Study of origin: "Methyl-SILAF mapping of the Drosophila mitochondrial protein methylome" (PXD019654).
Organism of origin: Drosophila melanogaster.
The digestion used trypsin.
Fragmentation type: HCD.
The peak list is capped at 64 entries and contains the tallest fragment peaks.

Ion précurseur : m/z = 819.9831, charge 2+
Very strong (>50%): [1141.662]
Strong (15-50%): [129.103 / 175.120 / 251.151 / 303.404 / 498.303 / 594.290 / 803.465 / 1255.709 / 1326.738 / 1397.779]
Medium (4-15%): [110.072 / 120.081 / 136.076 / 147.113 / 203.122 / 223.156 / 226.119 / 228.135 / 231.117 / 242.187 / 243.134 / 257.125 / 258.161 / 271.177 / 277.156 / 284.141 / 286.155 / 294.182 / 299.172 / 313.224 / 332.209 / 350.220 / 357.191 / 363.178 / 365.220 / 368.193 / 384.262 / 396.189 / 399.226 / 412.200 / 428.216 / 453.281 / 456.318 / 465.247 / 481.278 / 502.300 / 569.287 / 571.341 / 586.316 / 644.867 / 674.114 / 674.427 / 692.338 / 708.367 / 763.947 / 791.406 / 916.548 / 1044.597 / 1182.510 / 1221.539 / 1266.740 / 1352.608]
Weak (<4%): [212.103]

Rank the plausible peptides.
LKAANPQITTVEVVR (secure, 99%)

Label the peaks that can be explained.
y1: 175.120
y4: 502.300
y7: 803.465
y8: 916.548
y9: 1044.597
y10: 1141.662
y10^2: 571.341
y11: 1255.709
y12: 1326.738
y13: 1397.779
b2: 242.187
b3: 313.224
b4: 384.262
b5: 498.303
b5-NH3: 481.278
NP internal: 212.103
PQ internal: 226.119
AAN internal: 257.125
KAA internal: 271.177

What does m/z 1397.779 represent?
You are looking at y13 at m/z 1397.779, which corresponds to the last 13 residues (AANPQITTVEVVR), charge 1+.

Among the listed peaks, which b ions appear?
b2, b3, b4 and b5.